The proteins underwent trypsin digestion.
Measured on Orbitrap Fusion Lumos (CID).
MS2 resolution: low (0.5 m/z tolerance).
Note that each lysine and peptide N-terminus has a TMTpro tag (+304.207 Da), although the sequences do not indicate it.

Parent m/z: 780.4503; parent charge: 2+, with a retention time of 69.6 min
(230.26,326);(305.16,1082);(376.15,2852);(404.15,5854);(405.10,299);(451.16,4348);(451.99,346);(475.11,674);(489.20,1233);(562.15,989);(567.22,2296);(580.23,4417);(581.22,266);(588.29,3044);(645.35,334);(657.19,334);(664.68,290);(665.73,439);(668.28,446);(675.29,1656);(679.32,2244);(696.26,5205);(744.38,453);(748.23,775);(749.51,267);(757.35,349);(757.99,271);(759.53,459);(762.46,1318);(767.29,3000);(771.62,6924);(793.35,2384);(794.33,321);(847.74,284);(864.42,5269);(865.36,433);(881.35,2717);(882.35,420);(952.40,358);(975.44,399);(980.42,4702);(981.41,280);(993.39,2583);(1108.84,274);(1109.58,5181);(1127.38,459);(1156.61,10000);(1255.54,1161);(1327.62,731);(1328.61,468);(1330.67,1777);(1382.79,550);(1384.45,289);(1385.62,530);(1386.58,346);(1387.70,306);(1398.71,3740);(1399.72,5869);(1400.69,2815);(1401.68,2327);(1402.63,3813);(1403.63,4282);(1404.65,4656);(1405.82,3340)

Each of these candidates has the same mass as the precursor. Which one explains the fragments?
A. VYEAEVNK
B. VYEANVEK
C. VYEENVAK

Select B (VYEANVEK). How many b and y ions match? 11 for A, 14 for B and 8 for C.

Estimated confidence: very high, 99%
Interpreted peaks: 376.15 is a1, 404.15 is b1, 405.10 is b1 M+1, 451.16 is y1, 451.99 is y1 M+1, 562.15 is y2-H2O, 567.22 is b2, 580.23 is y2, 581.22 is y2 M+1, 668.28 is a3, 679.32 is y3, 696.26 is b3, 767.29 is b4, 771.62 is precursor-H2O 2+, 793.35 is y4, 794.33 is y4 M+1, 864.42 is y5, 865.36 is y5 M+1, 881.35 is b5, 882.35 is b5 M+1, 952.40 is a6, 975.44 is y6-H2O, 980.42 is b6, 981.41 is b6 M+1, 993.39 is y6, 1109.58 is b7, 1156.61 is y7